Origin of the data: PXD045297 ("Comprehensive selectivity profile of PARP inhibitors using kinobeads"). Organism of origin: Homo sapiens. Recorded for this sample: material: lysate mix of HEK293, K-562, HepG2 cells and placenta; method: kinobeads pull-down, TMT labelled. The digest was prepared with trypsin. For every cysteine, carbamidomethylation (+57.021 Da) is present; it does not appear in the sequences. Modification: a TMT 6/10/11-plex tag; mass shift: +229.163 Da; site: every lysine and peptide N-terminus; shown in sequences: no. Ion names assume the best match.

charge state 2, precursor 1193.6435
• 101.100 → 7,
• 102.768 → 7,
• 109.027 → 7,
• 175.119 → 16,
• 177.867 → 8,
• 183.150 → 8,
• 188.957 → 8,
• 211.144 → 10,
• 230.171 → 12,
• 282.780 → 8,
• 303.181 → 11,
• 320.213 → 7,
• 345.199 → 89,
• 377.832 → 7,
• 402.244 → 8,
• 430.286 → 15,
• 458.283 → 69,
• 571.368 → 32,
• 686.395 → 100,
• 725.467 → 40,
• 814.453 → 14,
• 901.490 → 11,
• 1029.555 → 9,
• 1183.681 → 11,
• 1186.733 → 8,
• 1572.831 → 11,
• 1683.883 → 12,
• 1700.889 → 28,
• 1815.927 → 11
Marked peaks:
ion	m/z
y1+	175.119
internal LP-CO	183.150
internal LP	211.144
cleaved tag	230.171
y2+	303.181
b1+	345.199
y3+	402.244
a2+	430.286
b2+	458.283
b3+	571.368
b4+	686.395
y6+	725.467
b5+	814.453
b6+	901.490
b7+	1029.555
y12+	1183.681
y16+	1572.831
y17-NH3+	1683.883
y17+	1700.889
y18+	1815.927
Candidate peptides: {"DLIDQSQSSGSGSGLPLLVQR": 0.99}
Modifications: only the fixed ones; Formula: C98[13C]4H173N28[15N]O36; Monoisotopic mass: 2385.2703 Da; Precursor mass error: +0.9 ppm; Matched intensity: 89%; From protein: Bone morphogenetic protein receptor type-1A (BMPR1A, P36894); Protein's organism: Homo sapiens; Precursor neutral mass: 2385.272 Da; Residues the ladder does not order: G10-L15, P16-L18